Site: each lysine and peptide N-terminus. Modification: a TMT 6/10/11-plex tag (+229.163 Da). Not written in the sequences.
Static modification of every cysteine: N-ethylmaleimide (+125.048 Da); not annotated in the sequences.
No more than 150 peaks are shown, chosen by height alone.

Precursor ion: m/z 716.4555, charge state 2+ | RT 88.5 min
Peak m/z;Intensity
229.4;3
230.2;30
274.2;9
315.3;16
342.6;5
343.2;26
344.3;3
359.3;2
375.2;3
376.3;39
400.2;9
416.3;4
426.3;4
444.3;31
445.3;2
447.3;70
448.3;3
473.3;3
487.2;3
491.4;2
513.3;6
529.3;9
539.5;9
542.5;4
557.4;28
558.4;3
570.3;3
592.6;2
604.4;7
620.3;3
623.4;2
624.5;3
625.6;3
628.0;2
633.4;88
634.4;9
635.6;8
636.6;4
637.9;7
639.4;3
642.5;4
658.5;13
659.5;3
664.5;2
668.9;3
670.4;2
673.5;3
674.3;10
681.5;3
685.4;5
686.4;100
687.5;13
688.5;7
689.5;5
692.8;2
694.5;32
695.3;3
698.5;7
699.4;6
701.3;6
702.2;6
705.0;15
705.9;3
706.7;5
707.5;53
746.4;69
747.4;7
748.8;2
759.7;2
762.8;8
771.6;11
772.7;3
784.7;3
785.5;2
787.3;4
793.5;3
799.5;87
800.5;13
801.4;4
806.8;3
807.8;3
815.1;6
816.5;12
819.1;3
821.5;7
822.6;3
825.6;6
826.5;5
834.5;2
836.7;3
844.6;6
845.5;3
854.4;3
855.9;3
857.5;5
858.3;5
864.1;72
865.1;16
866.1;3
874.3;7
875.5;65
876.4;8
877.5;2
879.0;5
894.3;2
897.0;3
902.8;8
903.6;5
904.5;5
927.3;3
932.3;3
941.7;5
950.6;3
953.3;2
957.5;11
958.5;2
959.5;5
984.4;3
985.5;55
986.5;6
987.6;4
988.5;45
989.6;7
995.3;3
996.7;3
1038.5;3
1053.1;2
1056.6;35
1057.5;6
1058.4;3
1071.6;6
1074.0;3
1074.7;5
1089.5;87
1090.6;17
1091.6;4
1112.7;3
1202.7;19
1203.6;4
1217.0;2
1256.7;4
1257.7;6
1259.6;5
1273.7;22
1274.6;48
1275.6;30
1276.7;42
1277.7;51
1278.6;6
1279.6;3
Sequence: LTLELWAK
ID confidence: 99%
Chemical formula: C63[13C]8H116N12[15N]2O16
Mass error: +4.3 ppm
Backbone bonds with an ion: 7 of 7
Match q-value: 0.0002
Protein match: Chondroitin sulfate proteoglycan 4 (Cspg4, Q8VHY0)
Protein's organism: Mus musculus
Measured neutral mass: 1430.896 Da
Residues whose order the peaks leave open: none
Assignments:
686.4  b(4)
633.4  y(3)
1089.5  y(7)
799.5  b(5)
447.3  y(2)
746.4  y(4)
875.5  y(5)
985.5  b(6)
707.5  prec-H2O++
988.5  y(6)
376.3  y(1)
1056.6  b(7)
444.3  b(2)
557.4  b(3)
343.2  b(1)
1090.6  y(7) M+1
315.3  a(1)
687.5  b(4) M+1
800.5  b(5) M+1
957.5  a(6)
529.3  a(3)
539.5  b(3)-H2O
634.4  y(3) M+1
876.4  y(5) M+1
989.6  y(6) M+1
747.4  y(4) M+1
1071.6  y(7)-H2O
986.5  b(6) M+1
1057.5  b(7) M+1
857.5  y(5)-H2O
426.3  b(2)-H2O
416.3  a(2)
448.3  y(2) M+1
558.4  b(3) M+1
359.3  y(1)-NH3
445.3  b(2) M+1

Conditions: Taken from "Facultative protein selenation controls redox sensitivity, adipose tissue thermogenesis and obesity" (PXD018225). Sample: Mus musculus. Protease: trypsin. Instrument: LTQ Orbitrap Velos, CID. Fragment tolerance: 0.5 m/z.